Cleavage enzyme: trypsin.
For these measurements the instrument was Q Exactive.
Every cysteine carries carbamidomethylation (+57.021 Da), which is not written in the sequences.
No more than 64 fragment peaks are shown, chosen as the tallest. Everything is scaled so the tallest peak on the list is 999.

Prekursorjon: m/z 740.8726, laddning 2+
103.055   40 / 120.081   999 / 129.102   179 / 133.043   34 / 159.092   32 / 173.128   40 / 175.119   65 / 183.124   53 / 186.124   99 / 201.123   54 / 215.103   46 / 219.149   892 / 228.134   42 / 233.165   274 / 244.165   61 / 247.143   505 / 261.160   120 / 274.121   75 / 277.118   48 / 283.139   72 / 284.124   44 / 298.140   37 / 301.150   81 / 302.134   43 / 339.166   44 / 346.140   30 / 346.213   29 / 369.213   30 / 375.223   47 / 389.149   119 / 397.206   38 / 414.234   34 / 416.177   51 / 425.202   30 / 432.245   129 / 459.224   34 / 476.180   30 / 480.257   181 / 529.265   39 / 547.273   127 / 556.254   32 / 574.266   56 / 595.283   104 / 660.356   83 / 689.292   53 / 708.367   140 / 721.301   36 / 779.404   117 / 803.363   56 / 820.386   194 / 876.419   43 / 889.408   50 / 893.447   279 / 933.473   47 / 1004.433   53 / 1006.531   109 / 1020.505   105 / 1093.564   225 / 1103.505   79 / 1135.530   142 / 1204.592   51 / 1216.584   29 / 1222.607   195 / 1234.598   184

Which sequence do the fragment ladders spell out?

For precursor m/z 740.8726 and charge 2+: neutral mass 1479.731 Da.

y ladder, read from the C-terminal end, beginning with water plus a proton (19.018):
y(n) 375.223: +356.205 = a gap of unknown composition
y(n) 432.245: +57.022 = G
y(n) 547.273: +115.028 = D
y(n) 660.356: +113.083 = L/I
y(n) 820.386: +160.030 = C(+57.02)
y(n) 933.473: +113.087 = L/I
y(n) 1020.505: +87.032 = S
y(n) 1135.530: +115.025 = D
Mass difference, last y ion to MH+: 345.21 = a gap of unknown composition

b-ion series, N-terminus onward, starting at 1.007 (a proton):
b2 247.143: +246.136 = a gap that fits F + V (order open)
b3 346.213: +99.070 = V

These steps get as far as [246.136]VDSLCLDG[356.205], leaving the gaps open. L = Leu or Ile.

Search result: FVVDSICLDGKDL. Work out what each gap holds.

The gap of 246.136 is FV, calculated 246.137.
The gap of 356.205 is KDL, calculated 356.206.
The whole peptide comes to 1479.728 Da, against 1479.731 measured.

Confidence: 99%
Annotated peaks: 120.08 [F immonium], 133.04 [C(cam) immonium], 173.13 [int. SI-CO], 186.12 [int. GK], 201.12 [int. SI], 215.10 [int. VD], 219.15 [a2], 247.14 [b2], 274.12 [int. IC], 284.12 [int. VDS-H2O], 301.15 [int. DGK], 302.13 [int. VDS], 346.21 [b3], 375.22 [y3], 389.15 [int. CLD], 414.23 [y4-H2O], 416.18 [int. DGKD], 432.25 [y4], 476.18 [int. DSIC], 529.27 [y5-H2O], 547.27 [y5], 660.36 [y6], 820.39 [y7], 933.47 [y8], 1020.51 [y9], 1135.53 [y10]